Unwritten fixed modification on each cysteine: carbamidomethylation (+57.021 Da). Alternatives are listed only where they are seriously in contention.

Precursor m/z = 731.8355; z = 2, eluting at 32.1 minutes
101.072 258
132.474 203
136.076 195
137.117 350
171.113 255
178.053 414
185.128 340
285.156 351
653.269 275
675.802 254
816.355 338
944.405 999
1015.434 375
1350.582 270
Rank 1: LGNYAGAVQDCER[Label:13C(6)15N(4)]
Conf.: secure, 99%
Not ruled out: none in contention
Modified residues: a heavy SILAC label on R13; Calculated monoisotopic mass: 1461.6546 Da; Precursor mass error: +1.3 ppm; Matched intensity: 64%; Backbone bonds with an ion: 6 of 12; Neutral mass: 1461.656 Da
Peak assignments:
- 101.072: imm(Q)
- 136.076: imm(Y)
- 171.113: b2
- 185.128: y1
- 285.156: b3
- 816.355: y6
- 944.405: y8
- 1015.434: y9

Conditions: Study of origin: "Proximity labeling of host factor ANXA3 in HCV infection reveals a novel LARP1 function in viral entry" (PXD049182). Recorded for this sample: organism: Homo sapiens; hepatitis C virus; strain: Huh7.5; material: cell lysate streptavidin pull-down; extract: biotinylated proteins, streptavidin enrichment, in-gel trypsin digest. Digestion of the proteins employed trypsin. The instrument was Q Exactive, and the fragmentation method was HCD.